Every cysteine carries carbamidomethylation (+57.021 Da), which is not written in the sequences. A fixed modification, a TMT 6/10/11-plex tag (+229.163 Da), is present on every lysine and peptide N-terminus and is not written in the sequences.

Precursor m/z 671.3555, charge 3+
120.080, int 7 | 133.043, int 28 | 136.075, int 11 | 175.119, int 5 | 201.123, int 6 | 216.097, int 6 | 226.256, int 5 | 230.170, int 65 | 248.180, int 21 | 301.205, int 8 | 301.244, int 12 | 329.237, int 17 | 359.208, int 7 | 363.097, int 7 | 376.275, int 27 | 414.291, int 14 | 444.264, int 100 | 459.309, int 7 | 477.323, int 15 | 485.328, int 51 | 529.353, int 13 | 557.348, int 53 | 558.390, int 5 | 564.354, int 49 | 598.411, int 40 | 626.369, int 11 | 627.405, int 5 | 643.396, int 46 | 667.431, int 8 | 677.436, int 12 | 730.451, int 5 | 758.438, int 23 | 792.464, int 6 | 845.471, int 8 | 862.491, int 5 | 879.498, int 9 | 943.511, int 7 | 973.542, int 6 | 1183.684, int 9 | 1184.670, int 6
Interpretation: ALAICSQCSDISTK
Estimated confidence: confident, 99%
PTMs: only the fixed ones
Chemical formula: C78[13C]8H148N20[15N]2O28S2
Theoretical neutral mass: 2011.0484 Da
Intensity explained: 50%
Cleavages seen: 12 of 13
Protein: RNA-binding protein RO60 (RO60, P10155)
Protein positions: 95-108
Protein's organism: Homo sapiens
Termini: one end was not made by the enzyme
Peaks accounted for: Imm-C(cam) 133.04; intact tag 230.17; b1 301.21; CSD internal 363.10; y1 376.28; b2 414.29; y2-H2O 459.31; y2 477.32; b3 485.33; y3 564.35; b4 598.41; y4 677.44; a5 730.45; b5 758.44; y5 792.46; b6 845.47; y6 879.50

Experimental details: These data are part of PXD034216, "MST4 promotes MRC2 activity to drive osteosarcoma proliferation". Source organism: Homo sapiens. Sample details: strain: SaOS-2; material: osteosarcoma cells; tmt mix: MST4 overexpression and empty vector control, three replicates each. The proteins underwent trypsin digestion. Measured on Orbitrap Fusion (HCD).